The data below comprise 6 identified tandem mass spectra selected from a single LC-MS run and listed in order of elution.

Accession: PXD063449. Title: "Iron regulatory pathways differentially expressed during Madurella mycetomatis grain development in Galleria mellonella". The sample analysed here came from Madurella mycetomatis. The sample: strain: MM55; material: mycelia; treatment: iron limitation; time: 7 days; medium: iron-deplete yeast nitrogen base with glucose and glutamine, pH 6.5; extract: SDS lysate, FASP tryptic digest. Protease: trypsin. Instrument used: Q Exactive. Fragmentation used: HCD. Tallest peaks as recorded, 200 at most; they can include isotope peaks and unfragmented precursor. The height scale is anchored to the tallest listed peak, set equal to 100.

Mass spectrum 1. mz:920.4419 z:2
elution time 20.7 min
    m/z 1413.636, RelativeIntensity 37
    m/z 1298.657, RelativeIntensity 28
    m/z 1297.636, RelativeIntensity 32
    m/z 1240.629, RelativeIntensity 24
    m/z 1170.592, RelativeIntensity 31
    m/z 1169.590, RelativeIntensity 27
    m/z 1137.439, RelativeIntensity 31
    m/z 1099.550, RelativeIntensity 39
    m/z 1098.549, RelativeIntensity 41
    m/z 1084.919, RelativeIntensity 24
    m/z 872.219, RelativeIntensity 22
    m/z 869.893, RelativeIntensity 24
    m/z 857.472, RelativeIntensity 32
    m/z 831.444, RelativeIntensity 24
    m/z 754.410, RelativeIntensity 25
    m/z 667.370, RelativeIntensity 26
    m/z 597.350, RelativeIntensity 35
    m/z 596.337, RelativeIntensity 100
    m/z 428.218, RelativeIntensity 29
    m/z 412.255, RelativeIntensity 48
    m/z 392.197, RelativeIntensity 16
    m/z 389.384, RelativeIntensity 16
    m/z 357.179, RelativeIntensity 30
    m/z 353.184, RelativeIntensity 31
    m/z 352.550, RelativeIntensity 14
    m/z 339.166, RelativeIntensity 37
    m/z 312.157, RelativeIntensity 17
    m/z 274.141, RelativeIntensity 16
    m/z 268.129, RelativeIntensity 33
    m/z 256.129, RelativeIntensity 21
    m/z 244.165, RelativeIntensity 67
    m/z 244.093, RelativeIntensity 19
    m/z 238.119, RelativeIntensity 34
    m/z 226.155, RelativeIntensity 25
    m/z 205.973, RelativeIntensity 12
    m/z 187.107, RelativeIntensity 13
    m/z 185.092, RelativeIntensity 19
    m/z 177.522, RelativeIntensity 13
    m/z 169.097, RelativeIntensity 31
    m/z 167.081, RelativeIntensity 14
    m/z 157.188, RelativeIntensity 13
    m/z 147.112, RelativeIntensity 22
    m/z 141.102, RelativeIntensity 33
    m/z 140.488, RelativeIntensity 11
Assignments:
a2: 141.102
y1: 147.112
int(PS-H2O): 167.081
b2: 169.097
int(PS): 185.092
y2-H2O: 226.155
b3-H2O: 238.119
int(AN(deam)G): 244.093
y2: 244.165
b3: 256.129
b4-H2O: 339.166
int(APSP): 353.184
b4: 357.179
y4: 412.255
b5: 428.218
y6: 596.337
y7: 667.370
y8: 754.410
y12: 1098.549
y12 13C: 1099.550
y13: 1169.590
y13 13C: 1170.592
y14: 1240.629
y15: 1297.636
Putative peptide: APSTAN(deam)GAAGASESAPSPAPK
ID confidence: 0.85

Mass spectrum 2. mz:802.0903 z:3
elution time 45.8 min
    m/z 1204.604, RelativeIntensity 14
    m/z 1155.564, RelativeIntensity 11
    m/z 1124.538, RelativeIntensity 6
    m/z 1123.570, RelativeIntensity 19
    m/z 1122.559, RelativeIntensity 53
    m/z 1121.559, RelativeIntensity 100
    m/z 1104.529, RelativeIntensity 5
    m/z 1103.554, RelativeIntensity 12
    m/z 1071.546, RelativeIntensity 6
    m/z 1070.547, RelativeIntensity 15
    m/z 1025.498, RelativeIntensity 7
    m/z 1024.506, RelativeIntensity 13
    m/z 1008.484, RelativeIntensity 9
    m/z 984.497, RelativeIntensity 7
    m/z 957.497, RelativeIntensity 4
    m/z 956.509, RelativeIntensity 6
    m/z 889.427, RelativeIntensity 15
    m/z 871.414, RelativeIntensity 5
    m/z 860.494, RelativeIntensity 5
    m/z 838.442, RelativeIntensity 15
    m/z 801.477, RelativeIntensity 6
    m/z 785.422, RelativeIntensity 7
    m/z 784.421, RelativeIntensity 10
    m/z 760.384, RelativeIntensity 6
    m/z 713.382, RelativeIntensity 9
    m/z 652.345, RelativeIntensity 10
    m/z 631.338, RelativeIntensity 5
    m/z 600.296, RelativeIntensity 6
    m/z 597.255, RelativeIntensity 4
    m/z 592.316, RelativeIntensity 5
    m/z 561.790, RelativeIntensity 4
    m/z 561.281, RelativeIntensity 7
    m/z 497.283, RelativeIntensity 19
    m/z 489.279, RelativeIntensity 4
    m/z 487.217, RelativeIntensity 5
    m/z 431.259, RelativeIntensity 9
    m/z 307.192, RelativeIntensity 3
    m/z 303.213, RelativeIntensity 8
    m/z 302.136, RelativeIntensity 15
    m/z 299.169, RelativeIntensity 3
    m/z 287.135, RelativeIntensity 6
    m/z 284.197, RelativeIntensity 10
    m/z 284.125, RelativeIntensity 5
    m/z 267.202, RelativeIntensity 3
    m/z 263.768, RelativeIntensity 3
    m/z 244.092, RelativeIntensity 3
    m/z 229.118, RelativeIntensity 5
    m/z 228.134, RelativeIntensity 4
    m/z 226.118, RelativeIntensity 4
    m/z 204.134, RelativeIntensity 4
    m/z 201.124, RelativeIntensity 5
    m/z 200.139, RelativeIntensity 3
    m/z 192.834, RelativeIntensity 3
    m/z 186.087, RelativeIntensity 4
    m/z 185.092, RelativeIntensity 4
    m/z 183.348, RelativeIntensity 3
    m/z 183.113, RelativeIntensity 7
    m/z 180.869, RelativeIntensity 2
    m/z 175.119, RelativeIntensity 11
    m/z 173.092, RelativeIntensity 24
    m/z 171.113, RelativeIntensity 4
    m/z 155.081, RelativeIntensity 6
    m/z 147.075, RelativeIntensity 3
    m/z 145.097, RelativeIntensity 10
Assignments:
int(AT-CO): 145.097
int(PG): 155.081
int(AT): 173.092
y1: 175.119
int(AN): 186.087
int(NL-CO): 200.139
int(DL-CO): 201.124
b3-NH3: 226.118
int(NL): 228.134
int(DL): 229.118
int(PGE): 284.125
int(TAN): 287.135
int(ANL): 299.169
y2: 303.213
b5: 487.217
y4: 489.279
y10++: 561.281
b12++: 592.316
b6: 600.296
y5: 652.345
b7: 713.382
b8: 784.421
b8 13C: 785.422
y7: 838.442
b10: 956.509
y9: 1024.506
b11: 1070.547
b11 13C: 1071.546
y10-H2O: 1103.554
y10-NH3: 1104.529
y10: 1121.559
y10 13C: 1122.559
y10 13C2: 1123.570
Putative peptide: GGKEDLLATANLVPGESVYGEKR with an M+1 precursor
ID confidence: 0.99

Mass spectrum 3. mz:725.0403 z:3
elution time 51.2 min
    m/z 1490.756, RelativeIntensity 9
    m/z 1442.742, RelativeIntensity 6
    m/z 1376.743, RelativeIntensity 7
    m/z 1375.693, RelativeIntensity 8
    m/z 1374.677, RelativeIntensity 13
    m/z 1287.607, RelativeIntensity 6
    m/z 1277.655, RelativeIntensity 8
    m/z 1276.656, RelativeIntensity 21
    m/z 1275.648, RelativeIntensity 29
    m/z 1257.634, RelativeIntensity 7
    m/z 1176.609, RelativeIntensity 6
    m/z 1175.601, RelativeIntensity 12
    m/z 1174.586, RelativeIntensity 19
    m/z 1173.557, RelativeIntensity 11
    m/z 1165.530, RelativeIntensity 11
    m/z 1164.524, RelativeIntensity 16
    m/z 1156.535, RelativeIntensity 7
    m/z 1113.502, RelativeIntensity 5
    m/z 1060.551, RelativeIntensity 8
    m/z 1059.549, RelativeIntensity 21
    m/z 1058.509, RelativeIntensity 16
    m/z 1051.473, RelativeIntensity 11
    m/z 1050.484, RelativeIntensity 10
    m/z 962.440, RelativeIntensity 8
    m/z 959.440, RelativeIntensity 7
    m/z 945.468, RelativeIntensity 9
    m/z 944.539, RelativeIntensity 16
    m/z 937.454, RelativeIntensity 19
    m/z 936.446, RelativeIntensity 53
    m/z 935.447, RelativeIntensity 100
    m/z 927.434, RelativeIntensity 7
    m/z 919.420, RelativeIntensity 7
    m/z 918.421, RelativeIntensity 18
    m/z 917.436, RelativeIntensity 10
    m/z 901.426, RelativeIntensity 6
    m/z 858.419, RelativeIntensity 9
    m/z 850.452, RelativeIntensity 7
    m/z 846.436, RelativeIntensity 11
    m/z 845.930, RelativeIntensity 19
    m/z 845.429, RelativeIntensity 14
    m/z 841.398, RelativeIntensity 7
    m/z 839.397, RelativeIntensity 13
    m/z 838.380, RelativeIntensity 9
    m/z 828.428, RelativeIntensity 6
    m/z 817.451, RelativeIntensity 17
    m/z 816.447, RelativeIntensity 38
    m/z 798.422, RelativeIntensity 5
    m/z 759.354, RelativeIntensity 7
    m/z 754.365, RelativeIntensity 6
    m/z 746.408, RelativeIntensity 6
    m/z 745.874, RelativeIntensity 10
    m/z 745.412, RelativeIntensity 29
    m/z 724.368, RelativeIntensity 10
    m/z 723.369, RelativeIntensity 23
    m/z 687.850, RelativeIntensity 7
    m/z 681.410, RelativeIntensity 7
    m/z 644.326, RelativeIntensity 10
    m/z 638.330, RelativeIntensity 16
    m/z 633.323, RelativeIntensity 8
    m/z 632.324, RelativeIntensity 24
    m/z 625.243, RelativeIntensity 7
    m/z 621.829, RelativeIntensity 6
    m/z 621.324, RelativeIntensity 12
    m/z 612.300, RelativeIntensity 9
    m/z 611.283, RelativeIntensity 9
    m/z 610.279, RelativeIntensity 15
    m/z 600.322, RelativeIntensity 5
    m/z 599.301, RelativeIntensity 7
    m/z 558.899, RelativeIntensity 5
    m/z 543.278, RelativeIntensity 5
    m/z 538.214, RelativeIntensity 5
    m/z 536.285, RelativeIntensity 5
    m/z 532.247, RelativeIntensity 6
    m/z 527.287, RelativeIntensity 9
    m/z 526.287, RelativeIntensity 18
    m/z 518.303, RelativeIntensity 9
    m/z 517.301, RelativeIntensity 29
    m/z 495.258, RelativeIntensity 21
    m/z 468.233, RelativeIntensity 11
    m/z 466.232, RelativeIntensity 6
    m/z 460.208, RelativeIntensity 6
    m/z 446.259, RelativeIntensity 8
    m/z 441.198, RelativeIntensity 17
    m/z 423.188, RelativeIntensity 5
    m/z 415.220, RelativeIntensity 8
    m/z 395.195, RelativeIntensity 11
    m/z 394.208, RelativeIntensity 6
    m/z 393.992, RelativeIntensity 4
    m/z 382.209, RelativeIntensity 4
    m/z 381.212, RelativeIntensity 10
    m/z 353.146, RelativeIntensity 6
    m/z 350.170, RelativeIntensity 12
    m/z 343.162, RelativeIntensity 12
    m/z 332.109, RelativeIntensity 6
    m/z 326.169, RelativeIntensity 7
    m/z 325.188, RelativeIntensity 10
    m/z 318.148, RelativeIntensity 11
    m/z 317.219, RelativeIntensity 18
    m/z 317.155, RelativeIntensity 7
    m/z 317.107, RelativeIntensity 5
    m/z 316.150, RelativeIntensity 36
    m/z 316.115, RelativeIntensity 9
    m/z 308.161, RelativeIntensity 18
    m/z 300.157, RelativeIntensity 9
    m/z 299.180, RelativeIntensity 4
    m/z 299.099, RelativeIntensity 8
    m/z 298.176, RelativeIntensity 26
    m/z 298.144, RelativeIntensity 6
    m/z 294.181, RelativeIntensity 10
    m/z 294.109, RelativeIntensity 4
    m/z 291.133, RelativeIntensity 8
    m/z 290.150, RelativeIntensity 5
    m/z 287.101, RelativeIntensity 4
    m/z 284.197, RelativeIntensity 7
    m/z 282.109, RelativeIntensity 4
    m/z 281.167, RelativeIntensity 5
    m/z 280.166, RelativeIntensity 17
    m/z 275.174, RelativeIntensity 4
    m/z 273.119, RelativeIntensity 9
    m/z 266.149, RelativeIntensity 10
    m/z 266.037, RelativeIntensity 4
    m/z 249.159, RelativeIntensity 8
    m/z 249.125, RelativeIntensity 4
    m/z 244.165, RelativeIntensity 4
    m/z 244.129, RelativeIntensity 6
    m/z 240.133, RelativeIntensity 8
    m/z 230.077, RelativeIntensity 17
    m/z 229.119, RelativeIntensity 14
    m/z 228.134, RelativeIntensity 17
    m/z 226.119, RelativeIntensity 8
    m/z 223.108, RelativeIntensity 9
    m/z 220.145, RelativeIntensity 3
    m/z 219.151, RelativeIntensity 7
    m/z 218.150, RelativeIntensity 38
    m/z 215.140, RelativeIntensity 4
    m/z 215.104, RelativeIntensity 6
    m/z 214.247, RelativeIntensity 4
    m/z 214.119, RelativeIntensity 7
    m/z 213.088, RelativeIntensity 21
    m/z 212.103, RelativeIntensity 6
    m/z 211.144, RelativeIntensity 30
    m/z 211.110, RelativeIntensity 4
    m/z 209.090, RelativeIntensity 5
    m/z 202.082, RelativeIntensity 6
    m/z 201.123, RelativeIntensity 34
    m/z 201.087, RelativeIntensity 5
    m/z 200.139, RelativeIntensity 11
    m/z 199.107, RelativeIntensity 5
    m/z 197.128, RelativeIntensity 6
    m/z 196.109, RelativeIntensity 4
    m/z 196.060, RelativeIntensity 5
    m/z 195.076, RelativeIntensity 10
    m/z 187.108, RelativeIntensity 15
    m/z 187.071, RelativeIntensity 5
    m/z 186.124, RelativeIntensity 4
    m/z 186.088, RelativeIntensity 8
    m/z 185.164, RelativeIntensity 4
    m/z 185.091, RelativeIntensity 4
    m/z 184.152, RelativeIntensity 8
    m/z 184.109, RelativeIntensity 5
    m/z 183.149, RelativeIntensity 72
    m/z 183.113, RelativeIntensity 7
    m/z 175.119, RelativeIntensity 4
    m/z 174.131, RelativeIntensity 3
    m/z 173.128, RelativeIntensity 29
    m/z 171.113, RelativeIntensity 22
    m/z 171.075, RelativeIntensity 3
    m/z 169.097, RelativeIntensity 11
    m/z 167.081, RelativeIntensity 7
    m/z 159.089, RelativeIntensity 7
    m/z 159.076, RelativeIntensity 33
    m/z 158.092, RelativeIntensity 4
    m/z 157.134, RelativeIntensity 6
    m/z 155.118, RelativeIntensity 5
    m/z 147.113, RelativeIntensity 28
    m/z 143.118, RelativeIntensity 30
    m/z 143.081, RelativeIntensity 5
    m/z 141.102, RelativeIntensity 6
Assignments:
y1: 147.113
b2: 159.076
y2-H2O: 200.139
y2-NH3: 201.123
y2: 218.150
y2 13C: 219.151
b3: 273.119
int(PIS-H2O): 280.166
int(PIS-H2O) 13C: 281.167
int(PIS): 298.176
int(PIS) 13C: 299.180
int(ALD): 300.157
int(DAE): 316.115
int(SLD): 316.150
int(SLD) 13C: 317.155
y3: 317.219
int(NPI): 325.188
int(TDD): 332.109
b4-NH3: 353.146
int(SLDV): 415.220
y4: 446.259
b5-NH3: 466.232
y5: 517.301
y5 13C: 518.303
int(PISLD): 526.287
int(PISLD) 13C: 527.287
y6: 632.324
y6 13C: 633.323
y12++: 638.330
y13++: 687.850
y7: 745.412
y8: 816.447
y8 13C: 817.451
y16++: 845.429
y16++ 13C: 845.930
y16++ 13C2: 846.436
y9: 944.539
y11: 1174.586
y12-H2O: 1257.634
y12: 1275.648
y12 13C: 1276.656
y12 13C2: 1277.655
Putative peptide: SANPISLDVTDDKALDAEVAK with an M+1 precursor
ID confidence: 0.99

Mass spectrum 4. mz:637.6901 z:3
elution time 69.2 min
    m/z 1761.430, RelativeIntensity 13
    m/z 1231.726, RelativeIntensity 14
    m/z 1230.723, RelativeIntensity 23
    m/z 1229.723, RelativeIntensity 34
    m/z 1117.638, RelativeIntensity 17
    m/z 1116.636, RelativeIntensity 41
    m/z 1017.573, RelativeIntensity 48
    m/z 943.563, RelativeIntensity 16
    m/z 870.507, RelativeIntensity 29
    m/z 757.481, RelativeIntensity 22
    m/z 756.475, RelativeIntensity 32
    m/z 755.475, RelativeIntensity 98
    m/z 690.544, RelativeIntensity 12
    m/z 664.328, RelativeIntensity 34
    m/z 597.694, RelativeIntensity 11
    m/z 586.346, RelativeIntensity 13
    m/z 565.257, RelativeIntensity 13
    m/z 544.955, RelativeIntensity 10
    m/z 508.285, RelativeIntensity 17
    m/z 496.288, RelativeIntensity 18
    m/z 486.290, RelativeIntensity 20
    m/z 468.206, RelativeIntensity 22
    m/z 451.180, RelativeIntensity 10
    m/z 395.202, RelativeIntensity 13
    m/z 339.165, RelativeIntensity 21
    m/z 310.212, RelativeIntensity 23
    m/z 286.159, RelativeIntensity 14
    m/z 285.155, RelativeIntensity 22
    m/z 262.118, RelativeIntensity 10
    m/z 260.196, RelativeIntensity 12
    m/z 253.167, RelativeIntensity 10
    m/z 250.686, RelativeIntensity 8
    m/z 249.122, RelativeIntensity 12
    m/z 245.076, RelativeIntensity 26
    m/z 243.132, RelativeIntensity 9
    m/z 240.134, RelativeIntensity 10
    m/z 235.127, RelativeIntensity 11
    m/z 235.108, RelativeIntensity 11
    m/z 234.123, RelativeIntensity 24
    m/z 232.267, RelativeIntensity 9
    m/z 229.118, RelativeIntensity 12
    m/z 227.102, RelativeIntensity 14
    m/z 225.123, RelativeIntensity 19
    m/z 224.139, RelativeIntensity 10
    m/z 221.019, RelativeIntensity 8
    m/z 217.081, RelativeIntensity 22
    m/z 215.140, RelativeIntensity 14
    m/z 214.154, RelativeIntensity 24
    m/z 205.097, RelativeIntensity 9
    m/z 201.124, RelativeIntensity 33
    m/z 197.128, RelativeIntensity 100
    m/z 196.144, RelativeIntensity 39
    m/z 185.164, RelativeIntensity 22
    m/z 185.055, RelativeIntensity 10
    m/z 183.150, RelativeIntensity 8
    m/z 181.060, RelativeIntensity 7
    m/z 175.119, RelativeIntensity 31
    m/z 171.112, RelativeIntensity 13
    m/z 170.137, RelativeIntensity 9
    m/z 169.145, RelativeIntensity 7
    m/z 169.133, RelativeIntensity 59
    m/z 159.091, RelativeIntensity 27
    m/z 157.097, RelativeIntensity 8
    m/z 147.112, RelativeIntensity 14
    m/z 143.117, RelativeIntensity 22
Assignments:
y1: 147.112
a2: 214.154
b2-H2O: 224.139
b2-NH3: 225.123
y2: 260.196
int(PVL): 310.212
b3-H2O: 339.165
b4-H2O: 468.206
y4: 486.290
int(LRPE): 496.288
b5-H2O: 565.257
b6-H2O: 664.328
y6: 755.475
y6 13C: 756.475
y6 13C2: 757.481
y7: 870.507
y8: 1017.573
y9: 1116.636
y9 13C: 1117.638
y10: 1229.723
y10 13C: 1230.723
y10 13C2: 1231.726
Putative peptide: QIDEPVLVFDLRPEIK
ID confidence: 0.99

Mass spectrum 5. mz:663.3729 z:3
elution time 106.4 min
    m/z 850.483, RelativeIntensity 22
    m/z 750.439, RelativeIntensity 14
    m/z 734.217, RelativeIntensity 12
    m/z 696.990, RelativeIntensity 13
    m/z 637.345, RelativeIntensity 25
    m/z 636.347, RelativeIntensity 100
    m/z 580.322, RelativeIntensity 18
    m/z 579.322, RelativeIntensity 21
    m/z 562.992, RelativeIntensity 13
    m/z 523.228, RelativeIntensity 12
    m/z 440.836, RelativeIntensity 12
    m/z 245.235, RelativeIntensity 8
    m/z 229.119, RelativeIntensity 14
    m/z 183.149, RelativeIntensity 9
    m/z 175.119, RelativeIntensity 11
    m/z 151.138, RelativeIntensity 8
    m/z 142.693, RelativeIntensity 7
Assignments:
y1: 175.119
b2: 229.119
y5: 579.322
y6: 636.347
y6 13C: 637.345
y8: 850.483
Putative peptide: LDVTPLSLGIETLGGVFTR
ID confidence: 0.90

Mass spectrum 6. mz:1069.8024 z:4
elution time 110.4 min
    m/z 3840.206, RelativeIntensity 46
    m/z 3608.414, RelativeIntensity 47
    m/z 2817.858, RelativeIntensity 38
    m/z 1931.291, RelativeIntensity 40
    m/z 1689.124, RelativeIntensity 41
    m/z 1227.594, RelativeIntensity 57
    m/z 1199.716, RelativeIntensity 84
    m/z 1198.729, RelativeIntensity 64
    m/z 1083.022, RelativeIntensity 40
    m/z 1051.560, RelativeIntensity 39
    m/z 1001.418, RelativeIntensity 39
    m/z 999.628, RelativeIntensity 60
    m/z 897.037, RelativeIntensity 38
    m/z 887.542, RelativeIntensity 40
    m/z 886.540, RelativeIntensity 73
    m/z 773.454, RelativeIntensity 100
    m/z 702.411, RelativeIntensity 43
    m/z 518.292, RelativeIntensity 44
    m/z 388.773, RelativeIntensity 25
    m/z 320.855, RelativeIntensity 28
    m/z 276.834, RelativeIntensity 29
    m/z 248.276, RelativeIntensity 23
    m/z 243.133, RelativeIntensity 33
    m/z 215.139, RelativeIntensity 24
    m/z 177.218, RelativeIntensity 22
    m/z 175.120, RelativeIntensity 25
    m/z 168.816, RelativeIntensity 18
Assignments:
y1: 175.120
a2: 215.139
b2: 243.133
y4: 518.292
y6: 702.411
y7: 773.454
y8: 886.540
y8 13C: 887.542
y9: 999.628
b18++: 1083.022
y12: 1198.729
b10: 1227.594
Putative peptide: EILDWPEKTDPKEEDPIEILAAEDGSGVGAALIAALTLER with an M+1 precursor
ID confidence: 0.90